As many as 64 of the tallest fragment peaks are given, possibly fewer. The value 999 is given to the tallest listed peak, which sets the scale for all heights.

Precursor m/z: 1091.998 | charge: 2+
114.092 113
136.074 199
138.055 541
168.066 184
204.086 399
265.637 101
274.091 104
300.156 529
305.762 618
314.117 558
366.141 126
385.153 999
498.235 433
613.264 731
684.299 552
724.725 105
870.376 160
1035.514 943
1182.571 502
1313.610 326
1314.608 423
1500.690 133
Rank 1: C(+39.99)GIALDAWMFPLGDEVYSR (0.40)
Assignments:
m/z 136.074: immonium Y
m/z 300.156: internal-ALD
m/z 314.117: b3
m/z 385.153: b4
m/z 498.235: b5
m/z 613.264: b6
m/z 684.299: b7
m/z 870.376: b8
m/z 1035.514: y9
m/z 1182.571: y10
m/z 1313.610: y11
m/z 1314.608: y11 M+1

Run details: This sample is of Homo sapiens origin. The sample: material: HDL from plasma; clinical group: hemodialysis, non-diabetic. The peptides result from digestion with trypsin. Mass spectrometer used: Q Exactive.